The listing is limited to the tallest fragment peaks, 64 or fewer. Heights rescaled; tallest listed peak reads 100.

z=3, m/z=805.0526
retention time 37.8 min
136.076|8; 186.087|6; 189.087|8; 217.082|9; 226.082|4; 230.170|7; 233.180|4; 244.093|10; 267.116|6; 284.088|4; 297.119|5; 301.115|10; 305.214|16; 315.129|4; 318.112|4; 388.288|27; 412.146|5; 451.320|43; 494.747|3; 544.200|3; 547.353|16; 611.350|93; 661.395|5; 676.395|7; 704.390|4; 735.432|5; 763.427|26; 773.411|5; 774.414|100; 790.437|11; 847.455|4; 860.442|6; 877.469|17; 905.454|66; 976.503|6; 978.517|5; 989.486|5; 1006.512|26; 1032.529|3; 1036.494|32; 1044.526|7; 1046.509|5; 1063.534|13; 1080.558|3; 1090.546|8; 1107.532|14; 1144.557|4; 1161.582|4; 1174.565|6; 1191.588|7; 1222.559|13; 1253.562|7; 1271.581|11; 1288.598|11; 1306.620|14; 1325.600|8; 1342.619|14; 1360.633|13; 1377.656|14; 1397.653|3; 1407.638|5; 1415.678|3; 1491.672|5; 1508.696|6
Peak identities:
* 774.414 = y3
* 611.350 = y2
* 905.454 = y4
* 451.320 = y1
* 1036.494 = y5
* 763.427 = b4
* 1006.512 = b6
* 877.469 = b5
* 305.214 = whole tag
* 547.353 = internal NK(+304.21)
* 1306.620 = b9
* 1377.656 = b10
* 1107.532 = y6
* 1360.633 = b10-17
* 1222.559 = y7
* 1063.534 = b7
* 790.437 = internal ENK(+304.21)N
* 1288.598 = b9-18
* 244.093 = internal EN
* 301.115 = internal NEG
* 217.082 = b2
* 136.076 = imm(Y)
* 189.087 = a2
* 676.395 = internal ENK(+304.21)
* 1191.588 = b8
* 1174.565 = b8-17
* 1508.696 = b11
* 186.087 = internal GQ
* 860.442 = b5-17
* 735.432 = a4
* 661.395 = internal NK(+304.21)N
* 989.486 = b6-17
* 1407.638 = y9
* 978.517 = a6
* 1491.672 = b11-17
* 297.119 = internal EGQ-18
* 1046.509 = b7-17
* 315.129 = internal EGQ
* 226.082 = internal EN-18
* 318.112 = internal DAM
Candidate sequences: {"SENK(+304.21)NEGQDAMMYC(+57.02)K(+304.21)": "99%"}
PTMs: a TMTpro tag on K4, carbamidomethylation on C14 and a TMTpro tag on K15
Calculated monoisotopic mass: 2412.1369 Da
Share of listed intensity explained: 81%
Backbone bonds with an ion: 12 of 14
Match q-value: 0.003
Protein match: Neuroplastin (Nptn, P97546)
Location: 245-259
Taxon: Rattus norvegicus
Observed mass: 2412.136 Da
Order not shown by the fragments: S1-E2, N3-K4

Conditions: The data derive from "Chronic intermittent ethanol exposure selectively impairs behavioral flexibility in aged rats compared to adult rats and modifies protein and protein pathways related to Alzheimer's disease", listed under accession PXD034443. Organism of origin: Rattus norvegicus. The sample: material: hippocampus; time: aged (70 weeks old at start); tmt mix: ethanol gavage and water gavage rats; fraction: 16. Digestion of the proteins employed trypsin. Mass spectrometer: Q Exactive HF.